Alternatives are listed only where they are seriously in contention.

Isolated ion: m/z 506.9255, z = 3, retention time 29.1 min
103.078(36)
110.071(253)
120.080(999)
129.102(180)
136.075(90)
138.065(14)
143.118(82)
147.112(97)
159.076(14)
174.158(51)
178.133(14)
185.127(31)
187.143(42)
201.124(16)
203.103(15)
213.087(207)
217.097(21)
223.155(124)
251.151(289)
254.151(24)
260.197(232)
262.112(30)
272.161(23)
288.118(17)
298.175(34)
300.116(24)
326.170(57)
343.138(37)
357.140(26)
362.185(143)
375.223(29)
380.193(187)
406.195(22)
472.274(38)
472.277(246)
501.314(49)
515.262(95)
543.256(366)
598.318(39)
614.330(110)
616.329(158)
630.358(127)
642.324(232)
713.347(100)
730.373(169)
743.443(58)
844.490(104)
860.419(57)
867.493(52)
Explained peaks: 147.112 y(1); 260.197 y(2); 375.223 y(3); 472.277 y(4); 616.329 y(6); 730.373 y(7); 251.151 b(2); 380.193 b(3); 543.256 b(4); 642.324 b(5); 129.102 y(1)-H2O; 598.318 y(6)-H2O; 713.347 y(7)-NH3; 860.419 y(8)-NH3; 362.185 b(3)-H2O; 223.155 a(2); 515.262 a(4); 614.330 a(5); 213.087 internal PD; 300.116 internal SPD; 326.170 internal PDI; 357.140 internal GSPD; 406.195 internal LEY; 110.071 imm H; 120.080 imm F; 136.075 imm Y
Match: HLEYVFNGSPDIK (0.99)
PTMs: none; Molecular formula: C70H103N17O21; Monoisotopic mass: 1517.7514 Da; Mass error: +2.1 ppm; Share of listed intensity explained: 83%; Bonds covered: 10 of 12; Cleavage: one end was not made by the enzyme; Residues the ladder does not order: H1-L2, G8-S9

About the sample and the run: Protease for the digest: trypsin.